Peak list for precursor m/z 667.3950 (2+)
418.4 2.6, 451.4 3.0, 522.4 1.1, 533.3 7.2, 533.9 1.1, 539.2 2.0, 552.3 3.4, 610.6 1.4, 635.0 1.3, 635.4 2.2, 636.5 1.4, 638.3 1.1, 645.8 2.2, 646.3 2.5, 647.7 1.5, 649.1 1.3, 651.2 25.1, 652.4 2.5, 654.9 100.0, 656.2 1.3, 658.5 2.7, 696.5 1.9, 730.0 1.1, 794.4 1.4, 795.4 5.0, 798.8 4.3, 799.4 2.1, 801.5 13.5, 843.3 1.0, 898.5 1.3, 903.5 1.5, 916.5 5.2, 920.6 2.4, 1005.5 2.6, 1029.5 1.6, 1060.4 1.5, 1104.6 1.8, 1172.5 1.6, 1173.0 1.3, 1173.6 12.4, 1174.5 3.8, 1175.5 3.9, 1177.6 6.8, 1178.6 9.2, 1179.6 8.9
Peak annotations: 539.2 = y5 | 801.5 = y7 +YV | 916.5 = y8 +D | 418.4 = b1 +(+304.21)-L | 533.3 = b2 +D | 795.4 = b4 +YV | 1005.5 = b6 +PI | 658.5 = parent-H2O++
Top candidate: (+304.21)-LDYVPIGPR
Conf.: 0.85
Calculated mass: 1332.7726 Da
Precursor error: +2.1 ppm
Taxon: Mus musculus
Observed mass: 1332.775 Da
Stretches of unproven order: Y3-V4, P5-I6, G7-R9

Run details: Sampled organism(s): Mus musculus. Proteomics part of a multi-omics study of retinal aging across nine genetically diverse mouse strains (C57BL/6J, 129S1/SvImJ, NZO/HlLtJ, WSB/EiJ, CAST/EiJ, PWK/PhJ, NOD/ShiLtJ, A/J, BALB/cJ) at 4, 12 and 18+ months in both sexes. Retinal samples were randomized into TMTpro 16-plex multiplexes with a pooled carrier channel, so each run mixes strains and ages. Sample details: material: retina; mixed conditions: nine mouse strains at 4, 12 and 18 months, both sexes, plus pooled carrier channel. For digestion, trypsin was used. MS/MS on Orbitrap Eclipse, fragmentation by CID. Fragment tolerance: 0.5 m/z.